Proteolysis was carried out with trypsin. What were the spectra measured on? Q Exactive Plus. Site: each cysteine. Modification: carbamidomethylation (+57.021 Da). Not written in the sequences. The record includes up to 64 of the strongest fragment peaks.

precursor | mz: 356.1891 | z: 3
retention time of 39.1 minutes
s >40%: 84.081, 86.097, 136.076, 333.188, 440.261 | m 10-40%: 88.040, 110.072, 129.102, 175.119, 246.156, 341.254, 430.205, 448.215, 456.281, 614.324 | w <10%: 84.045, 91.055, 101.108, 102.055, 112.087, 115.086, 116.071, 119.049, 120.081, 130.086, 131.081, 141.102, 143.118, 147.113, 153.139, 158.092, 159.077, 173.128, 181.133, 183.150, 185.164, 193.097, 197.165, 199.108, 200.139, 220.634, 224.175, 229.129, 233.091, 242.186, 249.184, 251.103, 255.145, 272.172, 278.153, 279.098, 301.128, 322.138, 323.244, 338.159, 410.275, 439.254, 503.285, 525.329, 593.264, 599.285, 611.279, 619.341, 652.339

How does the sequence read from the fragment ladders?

Precursor: m/z 356.1891; charge: 3+; neutral mass: 1065.545 Da.

y ions: C-terminus first, starting mass water plus a proton (19.018):
y1 175.119: +156.101 = R
y2 246.156: +71.037 = A
y3 333.188: +87.032 = S
y4 448.215: +115.027 = D
y5 611.279: +163.064 = Y
Subtracting the last y ion from MH+: 455.27 = a stretch that the mass alone does not identify

b fragments, read from the N-terminus, starting with one proton (1.007):
b2 242.186: +241.179 = possibly K + L/I (order not shown)
b3 341.254: +99.068 = V
b4 456.281: +115.027 = D
b5 619.341: +163.060 = Y

These steps get as far as (241.179 Da)VDYDSAR, leaving the gaps open.

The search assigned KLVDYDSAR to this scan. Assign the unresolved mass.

241.179: KL, 241.179 by calculation
Whole peptide: calculated 1065.545 Da, measured 1065.545.

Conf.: 0.99
Matched peaks:
  84.081 imm. K-NH3
  86.097 imm. L/I
  88.040 imm. D
  101.108 a(1)
  112.087 imm. R-NH3
  131.081 int SA-CO
  136.076 imm. Y
  158.092 y(1)-NH3
  159.077 int SA
  175.119 y(1)
  224.175 b(2)-H2O
  229.129 y(2)-NH3
  242.186 b(2)
  246.156 y(2)
  251.103 int DY-CO
  279.098 int DY
  323.244 b(3)-H2O
  333.188 y(3)
  341.254 b(3)
  430.205 y(4)-H2O
  439.254 b(4)-NH3
  448.215 y(4)
  456.281 b(4)
  593.264 y(5)-H2O
  611.279 y(5)
  619.341 b(5)